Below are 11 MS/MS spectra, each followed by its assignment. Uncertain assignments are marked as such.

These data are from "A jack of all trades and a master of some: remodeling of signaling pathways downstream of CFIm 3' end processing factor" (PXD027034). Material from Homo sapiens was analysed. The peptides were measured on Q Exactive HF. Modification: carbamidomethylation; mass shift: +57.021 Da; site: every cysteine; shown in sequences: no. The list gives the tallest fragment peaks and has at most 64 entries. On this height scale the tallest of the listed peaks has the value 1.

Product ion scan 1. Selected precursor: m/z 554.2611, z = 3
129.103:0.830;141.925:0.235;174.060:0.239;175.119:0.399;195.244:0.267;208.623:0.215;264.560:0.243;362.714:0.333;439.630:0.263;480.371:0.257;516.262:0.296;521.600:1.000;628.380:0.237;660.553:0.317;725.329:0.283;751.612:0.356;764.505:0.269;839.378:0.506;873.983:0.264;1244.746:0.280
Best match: no peptide assigned

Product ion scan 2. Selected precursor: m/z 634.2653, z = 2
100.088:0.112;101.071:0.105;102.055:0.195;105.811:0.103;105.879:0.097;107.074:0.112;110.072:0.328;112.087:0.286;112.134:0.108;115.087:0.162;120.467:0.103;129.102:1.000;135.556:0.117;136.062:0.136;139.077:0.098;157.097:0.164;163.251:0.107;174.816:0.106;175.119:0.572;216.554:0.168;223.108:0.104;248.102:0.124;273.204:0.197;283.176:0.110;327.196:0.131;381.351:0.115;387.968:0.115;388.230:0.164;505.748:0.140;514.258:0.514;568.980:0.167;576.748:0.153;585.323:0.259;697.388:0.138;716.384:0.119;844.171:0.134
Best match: not identified

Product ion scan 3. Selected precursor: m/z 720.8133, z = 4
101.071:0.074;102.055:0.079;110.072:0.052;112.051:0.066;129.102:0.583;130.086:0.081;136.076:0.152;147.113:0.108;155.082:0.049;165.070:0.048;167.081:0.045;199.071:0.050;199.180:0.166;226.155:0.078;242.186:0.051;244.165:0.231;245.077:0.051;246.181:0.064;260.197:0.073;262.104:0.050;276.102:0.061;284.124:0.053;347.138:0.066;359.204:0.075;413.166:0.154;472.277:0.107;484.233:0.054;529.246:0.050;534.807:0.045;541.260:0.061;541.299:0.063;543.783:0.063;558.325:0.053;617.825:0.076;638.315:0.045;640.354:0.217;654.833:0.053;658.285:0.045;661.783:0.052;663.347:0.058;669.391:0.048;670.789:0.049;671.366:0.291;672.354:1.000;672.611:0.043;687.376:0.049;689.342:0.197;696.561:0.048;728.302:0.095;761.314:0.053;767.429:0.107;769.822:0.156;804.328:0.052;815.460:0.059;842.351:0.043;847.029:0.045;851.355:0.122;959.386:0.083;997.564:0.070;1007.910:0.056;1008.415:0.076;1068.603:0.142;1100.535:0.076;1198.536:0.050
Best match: none found

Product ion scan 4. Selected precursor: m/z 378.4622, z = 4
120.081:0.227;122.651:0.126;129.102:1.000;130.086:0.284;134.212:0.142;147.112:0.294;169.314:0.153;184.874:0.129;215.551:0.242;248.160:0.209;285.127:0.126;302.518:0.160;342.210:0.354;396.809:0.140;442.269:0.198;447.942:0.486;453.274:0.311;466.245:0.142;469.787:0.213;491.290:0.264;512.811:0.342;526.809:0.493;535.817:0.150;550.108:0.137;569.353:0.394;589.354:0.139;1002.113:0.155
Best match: no confident match

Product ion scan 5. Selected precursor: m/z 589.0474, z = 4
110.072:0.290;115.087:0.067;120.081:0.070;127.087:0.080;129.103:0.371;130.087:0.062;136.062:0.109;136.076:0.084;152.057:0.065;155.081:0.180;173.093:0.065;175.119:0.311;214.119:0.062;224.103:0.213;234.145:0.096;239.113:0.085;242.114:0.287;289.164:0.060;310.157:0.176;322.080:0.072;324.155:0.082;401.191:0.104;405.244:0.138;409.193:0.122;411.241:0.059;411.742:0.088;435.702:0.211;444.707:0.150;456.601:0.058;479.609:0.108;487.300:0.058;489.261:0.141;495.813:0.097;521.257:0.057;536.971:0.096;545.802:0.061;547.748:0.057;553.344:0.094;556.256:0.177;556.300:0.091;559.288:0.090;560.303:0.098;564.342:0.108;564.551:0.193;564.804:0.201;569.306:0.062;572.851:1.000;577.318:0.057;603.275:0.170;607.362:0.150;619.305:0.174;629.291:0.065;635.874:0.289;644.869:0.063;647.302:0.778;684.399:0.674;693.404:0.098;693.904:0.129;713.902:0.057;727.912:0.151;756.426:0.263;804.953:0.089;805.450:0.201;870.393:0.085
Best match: HRDTHPGSPGS[Phospho]PGPALRPLPAR (confidence 90%); else HRDTHPGS[Phospho]PGSPGPALRPLPAR (confidence 5%)
Elemental formula: C98H158N35O31P
Fragment assignments (best match): 175.119: y1, 553.344: y5, 495.813: y9^2, 572.851: y11^2, 489.261: y14^3, 409.193: b3, 647.302: b5, 324.155: b5^2, 401.191: b7^2, 444.707: b8^2, 487.300: y9-NH3^2, 564.342: y11-NH3^2, 607.362: y12-H3PO4^2, 635.874: y13-H3PO4^2, 684.399: y14-H3PO4^2, 727.912: y15-H3PO4^2, 756.426: y16-H3PO4^2, 804.953: y17-H3PO4^2, 629.291: b5-H2O, 870.393: b8-H2O, 435.702: b8-H2O^2, 556.256: b11-H3PO4^2, 619.305: a5, 564.551: p-H3PO4^4, 127.087: PG-CO internal, 155.081: PG internal, 224.103: PGS-H2O internal, 239.113: TH internal, 242.114: PGS internal, 322.080: PGS[Phospho] internal, 110.072: immonium H, 564.804: p-H3PO4^4 isotope

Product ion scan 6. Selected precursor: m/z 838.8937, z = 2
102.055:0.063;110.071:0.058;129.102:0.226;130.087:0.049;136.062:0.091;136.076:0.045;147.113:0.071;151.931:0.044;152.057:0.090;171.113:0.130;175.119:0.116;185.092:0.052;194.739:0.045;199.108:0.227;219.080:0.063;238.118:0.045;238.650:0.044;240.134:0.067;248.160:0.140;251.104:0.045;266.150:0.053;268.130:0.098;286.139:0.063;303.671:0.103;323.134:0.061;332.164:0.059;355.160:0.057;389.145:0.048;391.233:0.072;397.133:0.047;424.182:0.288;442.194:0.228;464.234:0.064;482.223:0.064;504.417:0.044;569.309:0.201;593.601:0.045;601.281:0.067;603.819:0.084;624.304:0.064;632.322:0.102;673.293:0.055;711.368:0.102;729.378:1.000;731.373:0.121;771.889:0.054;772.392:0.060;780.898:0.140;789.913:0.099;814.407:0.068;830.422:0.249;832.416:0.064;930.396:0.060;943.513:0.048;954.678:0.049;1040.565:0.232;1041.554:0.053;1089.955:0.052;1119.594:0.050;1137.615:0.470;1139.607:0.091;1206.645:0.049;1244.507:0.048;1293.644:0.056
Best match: TPSSS[Phospho]PPITPPASETK (confidence 90%); else TPSS[Phospho]SPPITPPASETK (confidence 10%)
Elemental formula: C69H114N17O29P
Fragment assignments (best match): 147.113: y1, 248.160: y2, 464.234: y4, 632.322: y6, 729.378: y7, 830.422: y8, 943.513: y9, 1040.565: y10, 1137.615: y11, 569.309: y11^2, 199.108: b2, 286.139: b3, 129.102: y1-H2O, 130.087: y1-NH3, 711.368: y7-H2O, 1119.594: y11-H2O, 1206.645: y12-H3PO4, 603.819: y12-H3PO4^2, 268.130: b3-H2O, 355.160: b4-H2O, 442.194: b5-H3PO4, 930.396: b9-H2O, 171.113: a2, 185.092: PS internal, 266.150: PPA internal, 482.223: PPASE internal, 102.055: immonium E, 1041.554: y10 isotope

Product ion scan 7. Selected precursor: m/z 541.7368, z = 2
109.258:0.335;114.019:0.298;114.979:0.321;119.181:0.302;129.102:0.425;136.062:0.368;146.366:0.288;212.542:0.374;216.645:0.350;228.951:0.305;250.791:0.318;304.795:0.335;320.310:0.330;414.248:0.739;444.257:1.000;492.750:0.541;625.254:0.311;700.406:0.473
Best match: no reliable match

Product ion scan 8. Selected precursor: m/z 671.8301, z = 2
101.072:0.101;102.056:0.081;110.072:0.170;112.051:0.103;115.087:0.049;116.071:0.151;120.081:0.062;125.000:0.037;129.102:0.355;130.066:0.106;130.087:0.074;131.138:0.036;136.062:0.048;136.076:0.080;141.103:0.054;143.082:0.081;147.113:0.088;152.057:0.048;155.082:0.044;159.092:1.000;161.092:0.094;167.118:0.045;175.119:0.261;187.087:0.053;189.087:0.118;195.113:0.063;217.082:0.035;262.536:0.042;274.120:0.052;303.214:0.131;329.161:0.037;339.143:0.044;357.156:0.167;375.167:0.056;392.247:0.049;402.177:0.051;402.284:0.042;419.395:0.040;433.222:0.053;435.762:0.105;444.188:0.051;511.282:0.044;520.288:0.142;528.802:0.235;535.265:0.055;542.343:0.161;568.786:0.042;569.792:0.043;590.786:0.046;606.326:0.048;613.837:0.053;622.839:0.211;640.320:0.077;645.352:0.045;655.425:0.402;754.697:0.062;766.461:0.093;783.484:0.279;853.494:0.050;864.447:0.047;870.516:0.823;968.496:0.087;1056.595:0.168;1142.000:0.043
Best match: STWSQLS[Phospho]AVKR (confidence 99%)
Elemental formula: C55H92N17O20P
Fragment assignments: 175.119: y1, 303.214: y2, 402.284: y3, 640.320: y5, 968.496: y8, 189.087: b2, 375.167: b3, 542.343: y5-H3PO4, 655.425: y6-H3PO4, 783.484: y7-H3PO4, 392.247: y7-H3PO4^2, 870.516: y8-H3PO4, 435.762: y8-H3PO4^2, 1056.595: y9-H3PO4, 528.802: y9-H3PO4^2, 568.786: y9-H2O^2, 357.156: b3-H2O, 444.188: b4-H2O, 161.092: a2, 622.839: p-H3PO4^2, 274.120: WS internal, 402.177: WSQ internal, 101.072: immonium Q, 159.092: immonium W

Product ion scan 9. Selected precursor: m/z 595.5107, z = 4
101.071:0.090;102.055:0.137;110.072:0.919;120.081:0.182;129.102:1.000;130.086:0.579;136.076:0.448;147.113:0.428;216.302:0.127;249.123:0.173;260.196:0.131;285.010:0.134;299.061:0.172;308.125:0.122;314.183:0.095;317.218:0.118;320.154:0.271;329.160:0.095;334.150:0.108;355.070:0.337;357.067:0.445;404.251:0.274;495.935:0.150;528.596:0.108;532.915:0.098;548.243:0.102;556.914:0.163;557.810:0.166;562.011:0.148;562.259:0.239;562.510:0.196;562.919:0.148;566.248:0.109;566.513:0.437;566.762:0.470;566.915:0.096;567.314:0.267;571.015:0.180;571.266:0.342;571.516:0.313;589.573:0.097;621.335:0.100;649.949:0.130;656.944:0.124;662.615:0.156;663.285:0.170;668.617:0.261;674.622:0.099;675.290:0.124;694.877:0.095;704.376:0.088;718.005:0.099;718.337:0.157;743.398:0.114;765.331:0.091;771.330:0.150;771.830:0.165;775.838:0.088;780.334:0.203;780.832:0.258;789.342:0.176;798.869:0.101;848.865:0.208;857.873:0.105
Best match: EFDRHSGSDRSS[Phospho]FSHYSGLK (confidence 25%); else EFDRHSGSDRS[Phospho]SFSHYSGLK (confidence 25%); else EFDRHSGS[Phospho]DRSSFSHYSGLK (confidence 25%); else EFDRHS[Phospho]GSDRSSFSHYSGLK (confidence 15%); else another sequence or form (confidence 10%)
Fragment assignments (best match): 147.113: y1, 260.196: y2, 317.218: y3, 404.251: y4, 567.314: y5, 704.376: y6, 775.838: y13^2, 663.285: y17^3, 548.243: b4, 129.102: y1-H2O, 130.086: y1-NH3, 798.869: y15-H3PO4^2, 334.150: b5-H2O^2, 789.342: b14-H3PO4^2, 857.873: b15-H3PO4^2, 102.055: a1, 249.123: a2, 571.015: p-H3PO4^4, 308.125: YSG internal, 110.072: immonium H, 120.081: immonium F, 136.076: immonium Y, 571.266: p-H3PO4^4 isotope, 571.516: p-H3PO4^4 2nd isotope

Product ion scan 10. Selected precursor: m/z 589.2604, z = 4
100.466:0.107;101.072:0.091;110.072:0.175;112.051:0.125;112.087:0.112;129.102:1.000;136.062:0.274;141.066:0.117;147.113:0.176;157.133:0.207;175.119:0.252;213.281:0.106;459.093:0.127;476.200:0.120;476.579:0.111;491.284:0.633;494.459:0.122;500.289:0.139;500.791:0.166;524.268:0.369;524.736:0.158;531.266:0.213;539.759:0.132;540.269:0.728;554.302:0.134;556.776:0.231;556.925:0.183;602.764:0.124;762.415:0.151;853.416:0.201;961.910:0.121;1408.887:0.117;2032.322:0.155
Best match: no reliable match

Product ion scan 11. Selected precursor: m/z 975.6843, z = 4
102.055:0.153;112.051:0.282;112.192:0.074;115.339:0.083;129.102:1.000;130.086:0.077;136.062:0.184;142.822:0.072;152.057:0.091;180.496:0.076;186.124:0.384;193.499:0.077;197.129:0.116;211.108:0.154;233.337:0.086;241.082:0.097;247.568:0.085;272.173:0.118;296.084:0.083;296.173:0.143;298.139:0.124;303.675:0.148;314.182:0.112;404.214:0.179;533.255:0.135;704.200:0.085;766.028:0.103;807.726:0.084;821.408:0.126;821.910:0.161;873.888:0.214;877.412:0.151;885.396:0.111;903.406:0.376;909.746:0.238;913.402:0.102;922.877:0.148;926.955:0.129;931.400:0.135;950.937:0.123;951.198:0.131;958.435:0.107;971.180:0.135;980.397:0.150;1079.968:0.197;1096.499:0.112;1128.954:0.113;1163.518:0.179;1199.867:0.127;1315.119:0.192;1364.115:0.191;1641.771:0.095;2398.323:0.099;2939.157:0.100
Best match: unidentified